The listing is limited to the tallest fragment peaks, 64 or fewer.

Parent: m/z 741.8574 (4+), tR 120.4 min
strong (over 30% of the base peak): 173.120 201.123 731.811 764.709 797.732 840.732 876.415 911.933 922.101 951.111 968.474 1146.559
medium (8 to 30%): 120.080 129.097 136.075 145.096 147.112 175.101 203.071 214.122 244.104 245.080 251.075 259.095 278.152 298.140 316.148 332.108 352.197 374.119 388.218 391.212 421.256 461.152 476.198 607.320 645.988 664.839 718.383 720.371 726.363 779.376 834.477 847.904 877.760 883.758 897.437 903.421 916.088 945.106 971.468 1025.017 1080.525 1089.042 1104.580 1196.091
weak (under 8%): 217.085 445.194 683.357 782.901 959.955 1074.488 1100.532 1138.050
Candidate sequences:
  LSDEEVDQLLAGHNDSHGNVNIADFVR: 0.99
Matched intensity: 62%; Bond coverage: 17 of 26; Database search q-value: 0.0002; Residues the ladder does not order: N14-D15, S16-H17, G18-I22, A23-D24, F25-R27
What each peak is:
  120.080 Imm-F
  201.123 b2
  298.140 b3-H2O
  316.148 b3
  332.108 internal SDE
  374.119 internal DEE
  421.256 y3
  445.194 b4
  461.152 internal SDEE
  607.320 y5
  645.988 y18+++
  664.839 y12++
  726.363 y20+++
  764.709 y21+++
  779.376 y14++
  797.732 y22+++
  847.904 y15++
  876.415 y16++
  883.758 y24+++
  903.421 y17-NH3++
  911.933 y17++
  922.101 y25+++
  951.111 y26+++
  959.955 y18-NH3++
  968.474 y18++
  1025.017 y19++
  1080.525 y20-NH3++
  1089.042 y20++
  1104.580 y10
  1138.050 y21-NH3++
  1146.559 y21++
  1196.091 y22++

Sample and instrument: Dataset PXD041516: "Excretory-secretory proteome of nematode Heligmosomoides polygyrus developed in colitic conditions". Sample source (organism): Heligmosomoides polygyrus bakeri. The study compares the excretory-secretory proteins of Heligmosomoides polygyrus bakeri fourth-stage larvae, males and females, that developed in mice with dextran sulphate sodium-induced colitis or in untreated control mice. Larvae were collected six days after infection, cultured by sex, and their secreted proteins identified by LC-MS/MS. L4 larvae collected 6 days post infection, cultured in vitro by sex; excretory-secretory proteins trypsin digested; LC-MS/MS on LTQ Orbitrap Elite (HCD); Mascot search against NCBInr Nematoda. The sample: material: excretory-secretory products; time: L4 stage (6 days post infection). Peptides were produced with trypsin as the protease. Spectra were acquired on LTQ Orbitrap Elite.